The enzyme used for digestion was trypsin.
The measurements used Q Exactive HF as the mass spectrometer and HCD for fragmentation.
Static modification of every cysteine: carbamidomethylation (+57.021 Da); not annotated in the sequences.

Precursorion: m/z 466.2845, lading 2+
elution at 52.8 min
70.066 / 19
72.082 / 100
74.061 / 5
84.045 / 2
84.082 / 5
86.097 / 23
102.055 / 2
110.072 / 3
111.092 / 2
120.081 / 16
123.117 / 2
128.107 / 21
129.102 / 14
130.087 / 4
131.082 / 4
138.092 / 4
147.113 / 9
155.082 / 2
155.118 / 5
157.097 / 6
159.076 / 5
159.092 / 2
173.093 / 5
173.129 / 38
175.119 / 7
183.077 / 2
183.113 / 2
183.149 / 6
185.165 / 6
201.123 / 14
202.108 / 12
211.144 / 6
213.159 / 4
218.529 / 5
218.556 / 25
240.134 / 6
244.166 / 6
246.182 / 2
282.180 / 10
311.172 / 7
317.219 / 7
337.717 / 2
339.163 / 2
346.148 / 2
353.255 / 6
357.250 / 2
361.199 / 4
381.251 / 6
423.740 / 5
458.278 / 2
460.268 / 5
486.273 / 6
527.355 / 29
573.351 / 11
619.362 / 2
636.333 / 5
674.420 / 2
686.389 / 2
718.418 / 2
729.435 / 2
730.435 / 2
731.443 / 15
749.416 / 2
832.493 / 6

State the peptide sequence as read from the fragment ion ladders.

Charge 2+ and m/z 466.2845 put the neutral mass of the precursor at 930.554 Da.

Stepping through the y ions from the C-terminus, beginning from water plus a proton (19.018):
y1 147.113: +128.095 = K
y2 246.182: +99.069 = V
y3 317.219: +71.037 = A
y5 527.355: +210.136 = a gap that may be L/I + P (this step gives no order)
y6 674.420: +147.065 = F
y7 731.443: +57.023 = G
y8 832.493: +101.050 = T
Subtract the last y ion from the whole peptide (MH+): 99.07 = V

Here is the b series, read from the N-terminus and starting from a proton (1.007):
b2 201.123: +200.116 = a gap that may be L/I + S, or T + V (this step gives no order)
b? 686.389: +485.266 = an unread stretch
End of the b ladder to MH+ - H2O: 227.16 = a gap that may be K + V (this step gives no order)

These steps get as far as VTGF[210.136]AVK, leaving the gaps open.

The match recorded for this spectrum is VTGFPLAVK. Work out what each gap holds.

210.136 Da is PL, whose residues add up to 210.137.
Its calculated mass is 930.554 Da, and the precursor gives 930.554.

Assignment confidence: very strong
Peaks accounted for: 70.066 is imm. P, 72.082 is imm. V, 74.061 is imm. T, 84.082 is imm. K-NH3, 86.097 is imm. L/I, 120.081 is imm. F, 129.102 is y1-H2O, 130.087 is y1-NH3, 131.082 is TG-CO internal, 147.113 is y1, 159.076 is TG internal, 173.129 is a2, 183.113 is b2-H2O, 183.149 is PL-CO internal, 201.123 is b2, 211.144 is PL internal, 240.134 is b3-H2O, 246.182 is y2, 282.180 is PLA internal, 317.219 is y3, 337.717 is y6++, 381.251 is PLAV internal, 527.355 is y5, 674.420 is y6, 686.389 is b7, 731.443 is y7, 832.493 is y8